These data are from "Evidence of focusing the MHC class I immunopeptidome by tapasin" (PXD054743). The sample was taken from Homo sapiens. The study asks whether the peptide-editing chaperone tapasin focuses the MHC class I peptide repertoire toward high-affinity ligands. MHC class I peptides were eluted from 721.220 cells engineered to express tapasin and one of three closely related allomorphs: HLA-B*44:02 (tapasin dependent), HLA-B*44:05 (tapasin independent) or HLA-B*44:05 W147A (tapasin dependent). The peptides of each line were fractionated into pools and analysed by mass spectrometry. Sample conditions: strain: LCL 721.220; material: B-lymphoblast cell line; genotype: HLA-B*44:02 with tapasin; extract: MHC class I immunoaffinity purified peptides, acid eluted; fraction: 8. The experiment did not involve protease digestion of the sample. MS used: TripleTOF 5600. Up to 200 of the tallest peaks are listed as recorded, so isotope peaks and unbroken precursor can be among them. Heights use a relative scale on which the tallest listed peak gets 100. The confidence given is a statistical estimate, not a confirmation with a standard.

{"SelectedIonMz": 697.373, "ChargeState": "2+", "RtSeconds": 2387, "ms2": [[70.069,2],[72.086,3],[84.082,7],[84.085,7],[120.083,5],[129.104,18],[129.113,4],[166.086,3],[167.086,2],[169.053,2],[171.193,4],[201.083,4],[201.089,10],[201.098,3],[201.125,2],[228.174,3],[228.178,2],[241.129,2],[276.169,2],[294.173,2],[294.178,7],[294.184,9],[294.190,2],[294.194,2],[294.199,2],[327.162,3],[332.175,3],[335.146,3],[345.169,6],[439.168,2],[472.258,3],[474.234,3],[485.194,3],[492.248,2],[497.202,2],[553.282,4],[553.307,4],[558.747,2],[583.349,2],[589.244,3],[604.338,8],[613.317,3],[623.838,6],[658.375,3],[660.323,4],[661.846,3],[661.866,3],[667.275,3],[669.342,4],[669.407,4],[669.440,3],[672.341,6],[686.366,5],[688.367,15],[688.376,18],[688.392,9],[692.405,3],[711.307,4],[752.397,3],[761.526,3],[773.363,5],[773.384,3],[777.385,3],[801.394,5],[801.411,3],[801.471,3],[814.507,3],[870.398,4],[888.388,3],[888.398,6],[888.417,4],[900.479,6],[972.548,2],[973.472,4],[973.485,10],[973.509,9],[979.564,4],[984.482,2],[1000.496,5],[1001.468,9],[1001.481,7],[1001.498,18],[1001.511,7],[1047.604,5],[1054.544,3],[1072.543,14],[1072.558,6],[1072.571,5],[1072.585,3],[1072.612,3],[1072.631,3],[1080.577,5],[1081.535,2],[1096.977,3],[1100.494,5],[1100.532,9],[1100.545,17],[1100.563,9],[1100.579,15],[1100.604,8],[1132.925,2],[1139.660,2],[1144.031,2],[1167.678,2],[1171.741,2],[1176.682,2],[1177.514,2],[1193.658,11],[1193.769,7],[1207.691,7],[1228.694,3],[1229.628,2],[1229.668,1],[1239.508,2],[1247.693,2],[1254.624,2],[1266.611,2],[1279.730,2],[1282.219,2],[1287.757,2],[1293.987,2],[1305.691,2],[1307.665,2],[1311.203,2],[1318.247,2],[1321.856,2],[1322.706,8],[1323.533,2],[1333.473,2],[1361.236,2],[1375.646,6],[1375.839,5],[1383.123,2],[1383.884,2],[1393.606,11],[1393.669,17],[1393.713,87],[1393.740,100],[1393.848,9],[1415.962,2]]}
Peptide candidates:
- AEVDTRESLVKF	99%
Chemical formula: C61H100N16O21
Bonds covered: 9 of 11
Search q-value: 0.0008
From protein: RNA helicase aquarius (AQR, O60306)
Location: 357-368
Organism: Homo sapiens
Neutral mass: 1392.731 Da
Assigned peaks:
imm(K-NH3)	84.08
imm(F)	120.08
imm(R)	129.11
y(1)	166.09
b(2)	201.09
y(2)	294.18
b(9)-H2O++	492.25
y(11)++	661.85
b(6)	672.34
precursor-H2O++	688.37
a(7)	773.38
b(7)	801.39
b(8)-H2O	870.40
b(8)	888.40
y(8)	979.56
b(9)-NH3	984.48
b(9)	1001.50
a(10)	1072.57
b(10)	1100.56
y(10)	1193.66
y(11)-NH3	1305.69
y(11)	1322.71
precursor	1393.74